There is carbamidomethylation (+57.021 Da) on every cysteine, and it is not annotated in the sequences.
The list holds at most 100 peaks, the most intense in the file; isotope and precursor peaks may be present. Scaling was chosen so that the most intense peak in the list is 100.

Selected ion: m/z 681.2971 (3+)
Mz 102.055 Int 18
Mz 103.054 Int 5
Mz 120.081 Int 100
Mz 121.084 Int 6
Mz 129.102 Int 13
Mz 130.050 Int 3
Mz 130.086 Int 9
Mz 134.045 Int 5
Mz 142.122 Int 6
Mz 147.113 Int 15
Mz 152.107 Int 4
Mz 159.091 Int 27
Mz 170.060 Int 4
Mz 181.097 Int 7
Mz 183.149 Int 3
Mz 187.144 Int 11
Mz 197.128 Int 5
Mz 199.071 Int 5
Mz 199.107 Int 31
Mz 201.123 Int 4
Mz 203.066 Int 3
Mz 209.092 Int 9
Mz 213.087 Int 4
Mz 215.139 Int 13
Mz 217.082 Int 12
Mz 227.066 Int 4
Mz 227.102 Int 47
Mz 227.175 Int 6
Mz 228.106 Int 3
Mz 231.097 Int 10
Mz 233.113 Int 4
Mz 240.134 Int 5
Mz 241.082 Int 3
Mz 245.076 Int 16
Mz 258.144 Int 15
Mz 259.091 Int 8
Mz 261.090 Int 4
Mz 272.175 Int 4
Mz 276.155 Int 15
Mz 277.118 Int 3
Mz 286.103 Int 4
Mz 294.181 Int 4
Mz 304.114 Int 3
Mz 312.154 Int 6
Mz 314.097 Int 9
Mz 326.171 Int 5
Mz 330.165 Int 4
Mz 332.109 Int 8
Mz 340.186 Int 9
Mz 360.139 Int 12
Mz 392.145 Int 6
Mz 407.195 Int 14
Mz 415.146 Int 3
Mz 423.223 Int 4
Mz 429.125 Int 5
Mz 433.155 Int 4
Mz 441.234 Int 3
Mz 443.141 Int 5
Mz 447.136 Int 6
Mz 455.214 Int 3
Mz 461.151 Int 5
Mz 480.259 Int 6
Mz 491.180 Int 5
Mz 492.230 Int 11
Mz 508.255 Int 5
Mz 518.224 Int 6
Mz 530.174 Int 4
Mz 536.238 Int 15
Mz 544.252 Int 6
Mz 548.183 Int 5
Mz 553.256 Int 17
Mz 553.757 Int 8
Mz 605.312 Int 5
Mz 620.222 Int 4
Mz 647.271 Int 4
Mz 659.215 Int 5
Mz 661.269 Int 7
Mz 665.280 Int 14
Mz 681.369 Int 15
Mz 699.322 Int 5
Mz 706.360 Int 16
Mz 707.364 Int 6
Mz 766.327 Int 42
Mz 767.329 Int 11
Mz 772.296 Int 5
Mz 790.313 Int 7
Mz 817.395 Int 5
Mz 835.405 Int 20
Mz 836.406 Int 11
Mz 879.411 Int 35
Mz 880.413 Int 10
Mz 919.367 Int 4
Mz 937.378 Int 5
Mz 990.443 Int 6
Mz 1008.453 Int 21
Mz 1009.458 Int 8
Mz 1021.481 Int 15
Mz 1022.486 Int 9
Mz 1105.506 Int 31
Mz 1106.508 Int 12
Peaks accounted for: y1 +K 147.113, y2 +E 276.155, y3 +M 407.195, y4 +E 536.238, y5 +E 665.280, y6 +T 766.327, y7 +I 879.411, y8 +E 1008.453, y9 +P 1105.506, y9++ 553.256, b2 +LT 215.139, b3 +D 330.165, b6 +SED 661.269, b7 +E 790.313, b8 +F 937.378, y1-H2O 129.102, y1-NH3 130.086, y2-H2O 258.144, y4-H2O 518.224, y5-H2O 647.271, y8-H2O 990.443, y9-H2O++ 544.252, b2-H2O 197.128, b3-H2O 312.154, b7-H2O 772.296, b8-H2O 919.367, a2 187.144, internal TD-H2O 199.071, internal DS 203.066, internal TE-H2O 213.087, internal TD 217.082, internal ED-H2O 227.066, internal TE 231.097, internal EE-H2O 241.082, internal ED 245.076, internal EE 259.091, internal EM 261.090, internal EF 277.118, internal TDS-H2O 286.103, internal TDS 304.114, internal DSE-H2O 314.097, internal DSE 332.109, internal TEE 360.139, internal DEF 392.145, internal TDSE 433.155, internal PEIT 441.234, internal DSED 447.136, internal SEDE 461.151, internal TEEM 491.180, internal PEITEE 699.322, E immonium 102.055, F immonium 120.081, F immonium 13C 121.084, y9++ 13C 553.757, y6 13C 767.329, y7 13C 880.413, y8 13C 1009.458, y9 13C 1106.508
Likeliest peptide: LTDSEDEFPEITEEMEK (near certain)
Modifications: none
Chemical formula: C86H132N18O37S
Theoretical neutral mass: 2040.8721 Da
Error: -1.3 ppm
Share of listed intensity explained: 65%
Bonds covered: 13 of 16
Residues the ladder does not order: L1-T2, S4-D6
Likely interfering peptide: EPIWETLSEEK/2 at m/z 680.83, with b2 227.102, b3 340.186, y4 492.230, y5 605.312, y6 706.360, y7 835.405, y8 1021.481

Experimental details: The sample was sourced from Homo sapiens. Recorded for this sample: material: T lymphocyte nuclei; extract: TiO2 phosphopeptide enrichment; silac mix: resting vs IL-2 stimulated 5 min. The digestion used trypsin. These are HCD spectra.